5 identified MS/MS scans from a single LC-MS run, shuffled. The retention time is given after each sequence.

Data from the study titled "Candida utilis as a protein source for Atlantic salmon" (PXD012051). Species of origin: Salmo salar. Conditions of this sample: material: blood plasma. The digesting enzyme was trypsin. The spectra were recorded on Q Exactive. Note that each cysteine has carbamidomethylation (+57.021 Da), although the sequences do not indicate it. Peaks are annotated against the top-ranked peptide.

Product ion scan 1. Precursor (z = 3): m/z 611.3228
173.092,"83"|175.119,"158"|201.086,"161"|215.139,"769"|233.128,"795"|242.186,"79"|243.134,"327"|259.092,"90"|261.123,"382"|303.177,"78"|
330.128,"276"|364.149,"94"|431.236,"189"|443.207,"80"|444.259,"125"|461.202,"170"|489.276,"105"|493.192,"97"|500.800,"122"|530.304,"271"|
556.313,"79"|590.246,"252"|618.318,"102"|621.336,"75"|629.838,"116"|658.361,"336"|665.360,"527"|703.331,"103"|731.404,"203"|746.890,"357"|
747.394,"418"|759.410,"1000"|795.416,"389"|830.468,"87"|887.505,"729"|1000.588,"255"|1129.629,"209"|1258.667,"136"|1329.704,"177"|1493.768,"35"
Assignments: int AE-CO at 173.092; y1 at 175.119; int AE at 201.086; a2 at 215.139; int PY-CO at 233.128; int IK at 242.186; b2 at 243.134; int EE at 259.092; int PY at 261.123; y2 at 303.177; int AEE at 330.128; int YAE at 364.149; y3 at 431.236; y7²⁺ at 444.259; int EPYA at 461.202; int YAEE at 493.192; y8²⁺ at 500.800; y4 at 530.304; y9-H2O²⁺ at 556.313; int PYAEE at 590.246; y10²⁺ at 629.838; y5 at 658.361; y11²⁺ at 665.360; b6 at 703.331; y12²⁺ at 746.890; y12²⁺ 13C at 747.394; y6 at 759.410; y13²⁺ at 795.416; y7 at 887.505; y8 at 1000.588; y9 at 1129.629; y10 at 1258.667; y11 at 1329.704
Possible sequences:
1. LEPYAEEIKTQVQQR, probability 99%
Elution time: 60.5 minutes

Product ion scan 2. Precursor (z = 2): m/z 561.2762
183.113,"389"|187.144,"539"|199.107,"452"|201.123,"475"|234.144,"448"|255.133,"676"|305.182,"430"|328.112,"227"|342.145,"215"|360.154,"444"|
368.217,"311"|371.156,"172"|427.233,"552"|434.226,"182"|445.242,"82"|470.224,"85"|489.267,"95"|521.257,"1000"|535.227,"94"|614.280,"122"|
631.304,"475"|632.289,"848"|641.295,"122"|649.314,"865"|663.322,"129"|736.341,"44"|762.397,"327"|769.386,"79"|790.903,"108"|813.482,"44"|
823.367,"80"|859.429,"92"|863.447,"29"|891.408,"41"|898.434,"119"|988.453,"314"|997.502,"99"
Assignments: y2 at 234.144; y3 at 305.182; b3-H2O at 342.145; b3 at 360.154; y4 at 434.226; y5 at 521.257; y6-H2O at 631.304; y6-NH3 at 632.289; y6 at 649.314; y7 at 762.397; y8 at 863.447
Possible sequences:
1. [Gln->pyro-Glu]-QFTIQSEASK, probability 99%
Elution time: 71.7 minutes

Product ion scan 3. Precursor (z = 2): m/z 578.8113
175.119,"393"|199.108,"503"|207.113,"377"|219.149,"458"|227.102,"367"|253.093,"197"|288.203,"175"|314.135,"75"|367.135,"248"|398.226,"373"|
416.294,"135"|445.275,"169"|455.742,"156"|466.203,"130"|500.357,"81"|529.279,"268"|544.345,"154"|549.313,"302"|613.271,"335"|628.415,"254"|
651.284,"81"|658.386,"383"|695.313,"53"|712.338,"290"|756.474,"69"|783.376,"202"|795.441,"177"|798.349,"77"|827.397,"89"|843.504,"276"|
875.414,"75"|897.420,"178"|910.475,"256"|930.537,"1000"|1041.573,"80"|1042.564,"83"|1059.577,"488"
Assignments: a2 at 219.149; int DHN at 367.135; y7²⁺ at 398.226; y4 at 445.275; y8²⁺ at 455.742; int DHNV at 466.203; y9²⁺ at 529.279; y5 at 544.345; b5 at 613.271; y6 at 658.386; b6-NH3 at 695.313; b6 at 712.338; b7 at 783.376; y7 at 795.441; b8 at 897.420; y8 at 910.475
Possible sequences:
1. VFDHNVANLK, probability 99%
Elution time: 37.6 minutes

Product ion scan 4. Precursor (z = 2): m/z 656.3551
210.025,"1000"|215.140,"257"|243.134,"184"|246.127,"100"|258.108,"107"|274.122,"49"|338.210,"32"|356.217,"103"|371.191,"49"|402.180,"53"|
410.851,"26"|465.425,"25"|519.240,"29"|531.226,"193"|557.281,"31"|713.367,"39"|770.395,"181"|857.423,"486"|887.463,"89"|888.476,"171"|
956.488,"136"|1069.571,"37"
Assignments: a2 at 215.140; b2 at 243.134; b3-H2O at 338.210; b3 at 356.217; y5 at 557.281; y7 at 713.367; y8 at 770.395; y9 at 857.423; y10 at 956.488; y11 at 1069.571
Possible sequences:
1. EILVSGGVGSHTR, probability 99%
Elution time: 33.9 minutes

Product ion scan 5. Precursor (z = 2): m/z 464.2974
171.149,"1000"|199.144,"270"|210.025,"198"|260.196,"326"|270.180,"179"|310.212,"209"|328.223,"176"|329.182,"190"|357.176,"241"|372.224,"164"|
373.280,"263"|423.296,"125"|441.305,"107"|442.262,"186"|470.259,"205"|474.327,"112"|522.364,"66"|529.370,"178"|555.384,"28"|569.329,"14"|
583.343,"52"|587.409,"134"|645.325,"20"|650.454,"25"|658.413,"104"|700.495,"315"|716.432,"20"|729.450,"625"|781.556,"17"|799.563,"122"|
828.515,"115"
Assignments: a2 at 171.149; b2 at 199.144; y2 at 260.196; b3 at 270.180; int VAEG at 357.176; y3 at 373.280; y5 at 529.370; y6 at 658.413; y7 at 729.450; y8 at 828.515
Possible sequences:
1. VVAEGVLIK, probability 99%
Further peaks fit a co-eluting peptide: KVILTILK/2 at m/z 464.33, with y4 at 474.327; b5 at 555.384; y5 at 587.409; y6 at 700.495; b7 at 781.556; y7 at 799.563
Elution time: 53.3 minutes